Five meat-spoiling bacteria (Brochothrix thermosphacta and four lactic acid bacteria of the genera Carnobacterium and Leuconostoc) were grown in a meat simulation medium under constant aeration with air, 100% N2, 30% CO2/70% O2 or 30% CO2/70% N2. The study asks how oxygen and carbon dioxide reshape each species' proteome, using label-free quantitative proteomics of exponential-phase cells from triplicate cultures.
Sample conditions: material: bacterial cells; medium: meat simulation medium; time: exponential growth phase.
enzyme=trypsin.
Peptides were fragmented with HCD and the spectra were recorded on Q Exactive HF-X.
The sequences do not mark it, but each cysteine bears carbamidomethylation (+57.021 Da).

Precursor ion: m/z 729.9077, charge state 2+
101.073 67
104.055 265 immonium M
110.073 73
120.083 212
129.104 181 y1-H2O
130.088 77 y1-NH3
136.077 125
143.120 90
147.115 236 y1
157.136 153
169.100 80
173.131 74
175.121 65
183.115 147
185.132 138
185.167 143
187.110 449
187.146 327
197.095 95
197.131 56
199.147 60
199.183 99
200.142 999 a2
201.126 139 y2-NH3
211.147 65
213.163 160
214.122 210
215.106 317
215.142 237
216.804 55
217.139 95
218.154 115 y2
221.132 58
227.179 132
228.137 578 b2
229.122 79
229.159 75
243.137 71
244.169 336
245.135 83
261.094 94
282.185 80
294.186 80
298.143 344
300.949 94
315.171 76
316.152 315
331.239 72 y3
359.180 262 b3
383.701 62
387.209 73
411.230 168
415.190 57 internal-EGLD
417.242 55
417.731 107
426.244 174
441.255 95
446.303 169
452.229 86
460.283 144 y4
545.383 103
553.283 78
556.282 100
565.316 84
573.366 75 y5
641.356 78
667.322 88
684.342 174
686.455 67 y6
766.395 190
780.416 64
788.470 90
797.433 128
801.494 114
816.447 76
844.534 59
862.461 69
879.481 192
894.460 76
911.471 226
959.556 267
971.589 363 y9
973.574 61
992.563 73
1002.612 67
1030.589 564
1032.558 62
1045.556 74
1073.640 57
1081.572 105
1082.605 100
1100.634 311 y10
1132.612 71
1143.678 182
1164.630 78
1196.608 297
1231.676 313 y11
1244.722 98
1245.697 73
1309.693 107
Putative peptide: NLMEGLDLIEIAK (99%)
Error: +14.3 ppm
Intensity explained: 28%
Cleavages seen: 9 of 12
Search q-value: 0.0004
Protein match: Helix-turn-helix domain-containing protein (RAK27_17485, A0AAW9K3T1)
Protein positions: 266-278
Organism: Carnobacterium maltaromaticum